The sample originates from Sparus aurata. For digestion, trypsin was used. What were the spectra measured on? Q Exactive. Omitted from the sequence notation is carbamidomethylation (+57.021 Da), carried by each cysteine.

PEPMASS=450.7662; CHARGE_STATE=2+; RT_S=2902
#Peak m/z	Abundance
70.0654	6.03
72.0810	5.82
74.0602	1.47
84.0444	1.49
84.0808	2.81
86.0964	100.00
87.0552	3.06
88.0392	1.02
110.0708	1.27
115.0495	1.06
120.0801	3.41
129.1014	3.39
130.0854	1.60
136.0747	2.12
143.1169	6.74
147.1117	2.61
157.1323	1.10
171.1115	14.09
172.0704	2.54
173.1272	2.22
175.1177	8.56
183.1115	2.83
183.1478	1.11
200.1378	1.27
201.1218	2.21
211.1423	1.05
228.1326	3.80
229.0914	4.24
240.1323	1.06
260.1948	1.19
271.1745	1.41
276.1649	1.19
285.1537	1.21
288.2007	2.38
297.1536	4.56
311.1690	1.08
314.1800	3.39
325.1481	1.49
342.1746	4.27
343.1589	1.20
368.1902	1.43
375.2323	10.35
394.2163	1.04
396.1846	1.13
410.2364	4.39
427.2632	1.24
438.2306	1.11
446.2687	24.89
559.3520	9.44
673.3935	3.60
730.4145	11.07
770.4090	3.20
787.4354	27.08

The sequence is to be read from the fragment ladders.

Precursor m/z 450.7662, charge 2+, neutral mass 899.518 Da.

y-ion ladder, read starting at the C-terminus, from H2O plus a proton (19.018):
y1 175.1177: +156.0999 = R
y2 288.2007: +113.0830 = L/I
y3 375.2323: +87.0316 = S
y4 446.2687: +71.0364 = A
y5 559.3520: +113.0833 = L/I
y6 673.3935: +114.0415 = N
y7 730.4145: +57.0210 = G
y8 787.4354: +57.0209 = G
Step from the final y ion to the whole peptide (MH+): 113.09 = L/I

b ladder as read from the N-terminus, with a proton (1.007) as the base:
b2 171.1115: +170.1042 = a mass that would fit A + V, or G + L/I
b3 228.1326: +57.0211 = G
b4 342.1746: +114.0420 = N

Calculated mass 899.519 Da; matched peptide LGGNLASIR. The masses do not tell L from I, so that choice is not read from the ladders.

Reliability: 0.99
Assignments: 86.0964 [imm L/I], 87.0552 [imm N], 115.0495 [internal-GG], 143.1169 [a(2)], 171.1115 [b(2)], 172.0704 [internal-GN], 173.1272 [internal-SI-CO], 175.1177 [y(1)], 183.1115 [internal-SI-H2O], 200.1378 [a(3)], 201.1218 [internal-SI], 228.1326 [b(3)], 229.0914 [internal-GGN], 271.1745 [y(2)-NH3], 285.1537 [internal-GNL], 288.2007 [y(2)], 314.1800 [a(4)], 325.1481 [b(4)-NH3], 342.1746 [b(4)], 375.2323 [y(3)], 438.2306 [b(5)-NH3], 446.2687 [y(4)], 559.3520 [y(5)], 673.3935 [y(6)], 730.4145 [y(7)], 770.4090 [y(8)-NH3], 787.4354 [y(8)]